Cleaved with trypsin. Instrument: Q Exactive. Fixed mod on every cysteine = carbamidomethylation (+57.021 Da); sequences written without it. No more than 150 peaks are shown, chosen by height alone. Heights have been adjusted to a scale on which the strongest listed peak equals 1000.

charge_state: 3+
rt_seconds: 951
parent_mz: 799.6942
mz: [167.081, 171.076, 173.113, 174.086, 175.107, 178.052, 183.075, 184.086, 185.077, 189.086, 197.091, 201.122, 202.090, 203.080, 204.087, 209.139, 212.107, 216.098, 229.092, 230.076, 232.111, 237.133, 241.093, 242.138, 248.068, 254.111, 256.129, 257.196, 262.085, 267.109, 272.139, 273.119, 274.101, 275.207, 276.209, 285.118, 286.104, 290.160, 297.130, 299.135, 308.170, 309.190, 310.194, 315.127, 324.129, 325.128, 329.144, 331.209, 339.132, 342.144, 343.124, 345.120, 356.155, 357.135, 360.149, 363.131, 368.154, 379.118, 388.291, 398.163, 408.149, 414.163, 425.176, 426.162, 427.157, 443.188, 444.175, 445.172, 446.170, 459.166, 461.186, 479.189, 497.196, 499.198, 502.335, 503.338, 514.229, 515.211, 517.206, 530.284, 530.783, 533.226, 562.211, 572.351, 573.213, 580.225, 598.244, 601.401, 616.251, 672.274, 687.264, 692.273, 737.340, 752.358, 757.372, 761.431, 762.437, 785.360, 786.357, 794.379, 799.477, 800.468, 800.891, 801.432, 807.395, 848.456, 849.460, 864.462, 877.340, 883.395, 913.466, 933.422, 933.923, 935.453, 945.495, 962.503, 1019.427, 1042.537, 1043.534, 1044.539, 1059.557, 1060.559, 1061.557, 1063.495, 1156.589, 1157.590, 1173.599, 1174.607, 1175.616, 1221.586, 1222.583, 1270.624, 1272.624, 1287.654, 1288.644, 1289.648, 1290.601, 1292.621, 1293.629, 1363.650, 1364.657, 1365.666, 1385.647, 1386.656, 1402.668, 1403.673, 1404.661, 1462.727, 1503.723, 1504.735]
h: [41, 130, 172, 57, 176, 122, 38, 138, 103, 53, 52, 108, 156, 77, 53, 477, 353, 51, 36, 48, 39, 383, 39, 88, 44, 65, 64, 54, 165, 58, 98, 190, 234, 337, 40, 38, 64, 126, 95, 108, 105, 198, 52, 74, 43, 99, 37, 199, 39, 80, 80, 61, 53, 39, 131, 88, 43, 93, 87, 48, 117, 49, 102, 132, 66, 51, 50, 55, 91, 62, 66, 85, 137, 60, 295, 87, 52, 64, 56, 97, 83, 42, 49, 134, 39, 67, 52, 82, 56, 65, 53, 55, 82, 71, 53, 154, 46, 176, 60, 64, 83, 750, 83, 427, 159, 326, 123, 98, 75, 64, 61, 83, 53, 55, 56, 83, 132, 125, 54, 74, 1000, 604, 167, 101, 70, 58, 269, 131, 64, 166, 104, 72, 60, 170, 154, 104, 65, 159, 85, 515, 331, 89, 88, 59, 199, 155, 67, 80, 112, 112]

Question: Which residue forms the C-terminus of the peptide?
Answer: Lysine, K.

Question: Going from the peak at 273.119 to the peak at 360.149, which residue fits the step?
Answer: The distance between the peaks is 87.030, which fits the residue mass of serine (S), 87.032.

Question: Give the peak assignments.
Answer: 275.207 = y2, 388.291 = y3, 502.335 = y4, 601.401 = y5, 761.431 = y6, 848.456 = y7, 962.503 = y8, 1059.557 = y9, 530.284 = y9++, 1173.599 = y10, 1287.654 = y11, 1402.668 = y12, 1503.723 = y13, 752.358 = y13++, 933.422 = y16++, 273.119 = b3, 360.149 = b4, 257.196 = y2-H2O, 1042.537 = y9-NH3, 1270.624 = y11-NH3, 1385.647 = y12-NH3, 794.379 = y14-NH3++, 342.144 = b4-H2O, 343.124 = b4-NH3, 443.188 = b5-H2O, 444.175 = b5-NH3, 514.229 = b6-H2O, 515.211 = b6-NH3, 616.251 = b7-NH3, 877.340 = b9-NH3, 299.135 = internal-PNS, 345.120 = internal-TCT-H2O, 363.131 = internal-TCT, 459.166 = internal-PNSC, 672.274 = internal-PNSCVN, 276.209 = y2 iso1, 503.338 = y4 iso1, 530.783 = y9++ iso1, 762.437 = y6 iso1, 849.460 = y7 iso1, 933.923 = y16++ iso1, 1043.534 = y9-NH3 iso1, 1060.559 = y9 iso1, 1061.557 = y9 iso2, 1174.607 = y10 iso1, 1175.616 = y10 iso2, 1386.656 = y12-NH3 iso1, 1403.673 = y12 iso1, 1504.735 = y13 iso1

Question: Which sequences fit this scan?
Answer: TGNSTATCTTN[+0.9840]NNPNSCVNIKK (high); or TGNSTATCTTNN[+0.9840]NPNSCVNIKK (very low)
Localization is not certain.

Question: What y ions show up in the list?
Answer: y2, y3, y4, y5, y6, y7, y8, y9, y10, y11, y12, y13 and y16.

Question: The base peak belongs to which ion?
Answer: For m/z 1059.557, the assignment is y9: the last 9 residues (PNSCVNIKK), charge 1+.